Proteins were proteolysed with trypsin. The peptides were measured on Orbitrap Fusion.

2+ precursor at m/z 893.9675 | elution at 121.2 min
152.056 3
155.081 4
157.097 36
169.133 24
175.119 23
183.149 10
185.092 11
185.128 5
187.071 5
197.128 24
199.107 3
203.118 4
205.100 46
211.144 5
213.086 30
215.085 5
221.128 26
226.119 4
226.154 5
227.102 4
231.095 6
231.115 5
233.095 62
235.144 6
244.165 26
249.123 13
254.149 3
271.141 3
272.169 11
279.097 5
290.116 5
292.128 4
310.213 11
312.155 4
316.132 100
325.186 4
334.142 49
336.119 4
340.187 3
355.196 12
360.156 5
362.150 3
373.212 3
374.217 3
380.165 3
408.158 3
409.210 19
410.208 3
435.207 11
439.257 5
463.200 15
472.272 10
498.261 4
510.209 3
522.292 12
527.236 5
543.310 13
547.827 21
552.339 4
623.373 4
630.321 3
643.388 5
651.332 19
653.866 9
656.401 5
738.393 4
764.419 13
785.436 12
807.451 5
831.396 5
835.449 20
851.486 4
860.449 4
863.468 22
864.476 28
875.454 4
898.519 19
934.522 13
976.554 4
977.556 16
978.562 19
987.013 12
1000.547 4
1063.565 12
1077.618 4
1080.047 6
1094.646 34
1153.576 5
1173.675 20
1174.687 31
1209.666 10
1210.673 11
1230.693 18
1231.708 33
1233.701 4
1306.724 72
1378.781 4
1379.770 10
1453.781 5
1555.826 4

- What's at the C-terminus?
  K = lysine.

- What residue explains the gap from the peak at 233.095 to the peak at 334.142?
  Gap 101.047: threonine (T), residue mass 101.048.

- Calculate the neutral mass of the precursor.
  1785.920 Da, where the mass equals 2 times (m/z − 1.00728).

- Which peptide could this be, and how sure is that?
  * TMTFPDPVIEIAVEPK | near certain

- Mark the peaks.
  m/z 169.13: internal-PV-CO
m/z 185.09: internal-PD-CO
m/z 185.13: internal-IA
m/z 197.13: internal-PV
m/z 199.11: internal-EP-CO
m/z 205.10: a2
m/z 213.09: internal-PD
m/z 215.09: b2-H2O
m/z 221.13: internal-TF-CO
m/z 226.15: y2-H2O
m/z 227.10: internal-EP
m/z 233.10: b2
m/z 244.17: y2
m/z 249.12: internal-TF
m/z 310.21: internal-PVI
m/z 312.16: internal-DPV
m/z 316.13: b3-H2O
m/z 334.14: b3
m/z 355.20: y3-H2O
m/z 360.16: internal-FPD
m/z 362.15: internal-MTF-H2O
m/z 373.21: y3
m/z 380.17: internal-MTF
m/z 409.21: internal-PDPV
m/z 439.26: internal-PVIE
m/z 463.20: b4-H2O
m/z 472.27: y4
m/z 522.29: internal-PDPVI
m/z 543.31: y5
m/z 547.83: y10 2+
m/z 552.34: internal-PVIEI
m/z 623.37: internal-PVIEIA
m/z 651.33: internal-PDPVIE
m/z 653.87: y12 2+
m/z 656.40: y6
m/z 785.44: y7
m/z 898.52: y8
m/z 1077.62: y10-NH3
m/z 1094.65: y10
m/z 1209.67: y11
m/z 1210.67: y11 13C
m/z 1306.72: y12
m/z 1453.78: y13

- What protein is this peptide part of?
  Elongation factor G (fusA, Q5LMR4, Ruegeria pomeroyi), residues 414 to 429.

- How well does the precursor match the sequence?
  Theoretical m/z = 893.9684, thus error = -1.0 ppm.

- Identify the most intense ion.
  The m/z 316.132 peak is b3-H2O, meaning the first 3 residues (TMT), charge 1+ after loss of water.

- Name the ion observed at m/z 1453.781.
  The peak at m/z 1453.781 comes from y13, that is, the last 13 residues (FPDPVIEIAVEPK), charge 1+.